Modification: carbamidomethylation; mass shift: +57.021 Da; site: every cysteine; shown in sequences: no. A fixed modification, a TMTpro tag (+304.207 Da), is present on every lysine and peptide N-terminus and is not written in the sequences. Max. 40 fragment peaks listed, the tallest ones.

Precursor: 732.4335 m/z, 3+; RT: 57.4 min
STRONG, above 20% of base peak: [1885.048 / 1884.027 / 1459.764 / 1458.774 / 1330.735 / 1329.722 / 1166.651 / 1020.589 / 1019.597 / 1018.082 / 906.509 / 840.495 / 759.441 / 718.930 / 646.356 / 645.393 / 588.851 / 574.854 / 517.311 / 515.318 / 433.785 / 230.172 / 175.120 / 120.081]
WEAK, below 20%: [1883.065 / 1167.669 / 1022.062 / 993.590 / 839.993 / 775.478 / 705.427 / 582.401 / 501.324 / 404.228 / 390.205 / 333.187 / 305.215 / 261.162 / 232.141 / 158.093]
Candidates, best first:
- KEYFIFLELATGR, 99%
Mods: only the fixed ones
Chemical formula: C92[13C]14H165N19[15N]4O26
Theoretical neutral mass: 2194.2647 Da
Precursor error: +6.3 ppm
Intensity explained: 64%
Backbone bonds with an ion: 12 of 12
Protein match: CaM kinase-like vesicle-associated protein (Camkv, Q3UHL1)
Residues: 93-105
Organism: Mus musculus
Annotated peaks:
175.120  y1
232.141  y2
333.187  y3
404.228  y4
517.311  y5
646.356  y6
759.441  y7
906.509  y8
1019.597  y9
1166.651  y10
1329.722  y11
1458.774  y12
433.785  b2 2+
515.318  b3 2+
588.851  b4 2+
645.393  b5 2+
718.930  b6 2+
775.478  b7 2+
839.993  b8 2+
158.093  y1-NH3
261.162  internal FI
390.205  internal FLE
120.081  imm. F
305.215  intact tag
1330.735  y11 isotope

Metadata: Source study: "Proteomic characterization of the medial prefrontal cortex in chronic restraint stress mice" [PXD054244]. Species sampled: Mus musculus. Sample conditions: material: medial prefrontal cortex. Protease: trypsin. Instrument for these spectra: Orbitrap Fusion Lumos.